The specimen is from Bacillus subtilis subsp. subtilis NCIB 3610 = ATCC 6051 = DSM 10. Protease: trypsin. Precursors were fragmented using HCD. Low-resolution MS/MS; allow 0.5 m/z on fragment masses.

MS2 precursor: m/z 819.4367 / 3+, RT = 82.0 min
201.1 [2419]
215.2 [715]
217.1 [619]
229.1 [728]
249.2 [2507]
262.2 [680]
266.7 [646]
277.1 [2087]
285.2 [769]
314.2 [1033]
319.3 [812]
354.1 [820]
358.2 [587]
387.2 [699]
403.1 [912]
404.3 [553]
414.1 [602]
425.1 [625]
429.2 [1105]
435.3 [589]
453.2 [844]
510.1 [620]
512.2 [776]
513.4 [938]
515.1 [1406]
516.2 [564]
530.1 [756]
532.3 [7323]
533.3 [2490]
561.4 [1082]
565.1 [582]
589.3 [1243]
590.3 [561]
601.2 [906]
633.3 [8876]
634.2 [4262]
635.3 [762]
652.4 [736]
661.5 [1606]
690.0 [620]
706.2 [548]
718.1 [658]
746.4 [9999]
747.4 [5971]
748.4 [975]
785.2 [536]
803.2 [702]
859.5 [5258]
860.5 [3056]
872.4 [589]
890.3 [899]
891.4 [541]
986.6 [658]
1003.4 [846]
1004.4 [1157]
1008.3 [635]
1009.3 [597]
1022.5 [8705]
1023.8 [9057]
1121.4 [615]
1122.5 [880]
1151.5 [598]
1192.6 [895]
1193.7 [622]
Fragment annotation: 435.3 = y3, 532.3 = y4, 266.7 = y4++, 633.3 = y5, 746.4 = y6, 859.5 = y7, 1022.5 = y8, 1192.6 = y10, 201.1 = b2, 314.2 = b3, 429.2 = b4, 530.1 = b5, 601.2 = b6, 890.3 = b8, 1003.4 = b9, 661.5 = b12++, 515.1 = y4-NH3, 512.2 = b5-H2O, 872.4 = b8-H2O, 652.4 = b12-H2O++, 516.2 = y4-NH3 13C, 533.3 = y4 13C, 634.2 = y5 13C, 747.4 = y6 13C, 860.5 = y7 13C, 891.4 = b8 13C, 1193.7 = y10 13C
Match: SLLDTAC(cam)ELFNGIYLITPFLR, almost certain
Mods: carbamidomethylation on C7
Chemical formula: C114H178N26O32S
Precursor error: +2.5 ppm
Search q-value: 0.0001
Protein match: Bifunctional homocysteine S-methyltransferase/5,10-methylenetetrahydrofolate reductase (yitJ, O06745)
Position in protein: 568-588
Species: Bacillus subtilis